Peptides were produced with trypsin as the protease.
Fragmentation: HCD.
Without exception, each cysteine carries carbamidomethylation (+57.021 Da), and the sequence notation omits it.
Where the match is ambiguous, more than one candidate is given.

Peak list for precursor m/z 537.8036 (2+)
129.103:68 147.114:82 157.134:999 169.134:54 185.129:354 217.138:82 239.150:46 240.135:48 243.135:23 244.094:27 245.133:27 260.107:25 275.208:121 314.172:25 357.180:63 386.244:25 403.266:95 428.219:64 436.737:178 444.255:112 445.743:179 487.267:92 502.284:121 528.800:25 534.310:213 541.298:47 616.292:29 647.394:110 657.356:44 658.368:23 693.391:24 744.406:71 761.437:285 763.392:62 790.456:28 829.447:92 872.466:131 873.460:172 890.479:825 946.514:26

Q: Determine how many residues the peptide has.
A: Its length is 9 residues.

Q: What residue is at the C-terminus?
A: Lysine (K).

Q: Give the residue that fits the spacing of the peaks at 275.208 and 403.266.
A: Measured gap 128.058 versus residue mass 128.059: a match to glutamine (Q).

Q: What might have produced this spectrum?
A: AIENLMQKK, probability 99%

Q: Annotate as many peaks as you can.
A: y1 = 147.114, y2 = 275.208, y3 = 403.266, y4 = 534.310, y5 = 647.394, y6 = 761.437, y7 = 890.479, y7²⁺ = 445.743, y8²⁺ = 502.284, b2 = 185.129, b3 = 314.172, b4 = 428.219, b5 = 541.298, y1-H2O = 129.103, y3-NH3 = 386.244, y6-NH3 = 744.406, y7-H2O = 872.466, y7-NH3 = 873.460, y7-H2O²⁺ = 436.737, a2 = 157.134, prec-H2O²⁺ = 528.800, internal-LM-CO = 217.138, internal-IE = 243.135, internal-EN = 244.094, internal-LM = 245.133, internal-MQ = 260.107, internal-IEN = 357.180

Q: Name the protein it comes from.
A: Zinc-regulated GTPase metalloprotein activator 1E (ZNG1E, Q5RIA9), residues 119 to 127; it is shared, with other genes numbering 4.

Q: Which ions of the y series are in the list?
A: y1, y2, y3, y4, y5, y6, y7 and y8.